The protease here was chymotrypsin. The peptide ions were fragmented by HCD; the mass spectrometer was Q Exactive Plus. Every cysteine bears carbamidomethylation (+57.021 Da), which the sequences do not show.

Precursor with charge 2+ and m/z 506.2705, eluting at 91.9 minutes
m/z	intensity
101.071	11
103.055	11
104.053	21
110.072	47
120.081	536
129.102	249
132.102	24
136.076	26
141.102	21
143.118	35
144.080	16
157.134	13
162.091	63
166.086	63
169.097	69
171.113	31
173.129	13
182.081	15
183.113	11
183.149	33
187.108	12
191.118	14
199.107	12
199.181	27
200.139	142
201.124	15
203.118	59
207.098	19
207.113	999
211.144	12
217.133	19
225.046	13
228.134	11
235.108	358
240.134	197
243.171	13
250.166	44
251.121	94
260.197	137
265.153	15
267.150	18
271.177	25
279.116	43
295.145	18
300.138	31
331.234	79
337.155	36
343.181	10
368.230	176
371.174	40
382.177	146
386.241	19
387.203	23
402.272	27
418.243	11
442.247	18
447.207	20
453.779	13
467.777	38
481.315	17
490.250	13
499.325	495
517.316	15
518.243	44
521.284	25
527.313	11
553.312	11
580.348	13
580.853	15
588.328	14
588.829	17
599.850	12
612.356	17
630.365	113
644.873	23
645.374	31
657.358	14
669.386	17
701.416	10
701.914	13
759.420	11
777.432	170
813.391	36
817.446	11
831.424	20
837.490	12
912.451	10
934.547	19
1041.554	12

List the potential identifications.
SFFMPAAKL [0.99]

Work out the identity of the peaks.
y1 +L: 132.102
y2 +K: 260.197
y3 +A: 331.234
y4 +A: 402.272
y5 +P: 499.325
y5(2+): 250.166
y6 +M: 630.365
y7 +F: 777.432
b2 +SF: 235.108
b3 +F: 382.177
y2-NH3: 243.171
a2: 207.113
int PA-CO: 141.102
int PA: 169.097
int AK: 200.139
int PAA: 240.134
int FM-CO: 251.121
int FF-CO: 267.150
int AAK: 271.177
int FM: 279.116
int FF: 295.145
int MPA: 300.138
int PAAK: 368.230
int MPAA: 371.174
int FMPA: 447.207
imm. M: 104.053
imm. F: 120.081

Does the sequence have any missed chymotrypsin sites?
Count: 2. Location: after F2 and F3.

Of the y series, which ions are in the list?
y1, y2, y3, y4, y5, y6 and y7.